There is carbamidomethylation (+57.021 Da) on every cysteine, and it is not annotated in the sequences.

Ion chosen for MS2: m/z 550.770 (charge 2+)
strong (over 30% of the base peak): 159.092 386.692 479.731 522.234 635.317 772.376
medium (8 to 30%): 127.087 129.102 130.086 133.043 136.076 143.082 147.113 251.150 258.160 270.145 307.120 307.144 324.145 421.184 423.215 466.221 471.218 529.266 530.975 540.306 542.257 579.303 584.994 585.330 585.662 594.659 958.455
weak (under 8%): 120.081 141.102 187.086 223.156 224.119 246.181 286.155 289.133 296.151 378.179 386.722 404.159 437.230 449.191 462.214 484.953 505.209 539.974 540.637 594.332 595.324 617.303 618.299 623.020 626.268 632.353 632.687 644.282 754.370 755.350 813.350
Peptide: [+43.0058]-VWHLTNCK
Confidence in the match: highly likely
Modified residues: carbamylation on the N-terminus; Share of listed intensity explained: 74%; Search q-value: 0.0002; From protein: Small ribosomal subunit protein RACK1 (LOC113499550, A0A7E5W5F8); Location: 176-183; Neutral mass: 1099.525 Da; Order not fixed by the main ion series: none
Matched peaks: {"129.102": "y1-H2O", "130.086": "y1-NH3", "133.043": "C(cam) immonium", "143.082": "b1", "147.113": "y1", "159.092": "W immonium", "223.156": "int(HL-CO)", "251.150": "int(HL)", "289.133": "y2-H2O", "296.151": "int(WH-CO)", "307.144": "y2", "324.145": "int(WH)", "378.179": "y6-NH3 2+", "386.692": "y6 2+", "404.159": "y3-NH3", "421.184": "y3", "437.230": "int(WHL)", "466.221": "b3", "471.218": "y7-NH3 2+", "479.731": "y7 2+", "505.209": "y4-NH3", "522.234": "y4", "542.257": "precursor-NH3 2+", "579.303": "b4", "617.303": "y5-H2O", "635.317": "y5", "754.370": "y6-H2O", "755.350": "y6-NH3", "772.376": "y6", "958.455": "y7"}

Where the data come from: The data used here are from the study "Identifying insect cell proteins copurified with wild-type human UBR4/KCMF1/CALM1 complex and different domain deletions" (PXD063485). The sample originates from Trichoplusia ni. The sample: strain: High Five cells; material: purified recombinant human UBR4/KCMF1/CALM1 complex with copurified insect proteins; extract: HisTrap affinity and size-exclusion purification. Proteins were subjected to digestion with trypsin. Instrument: Orbitrap Exploris 480 (fragmentation by HCD).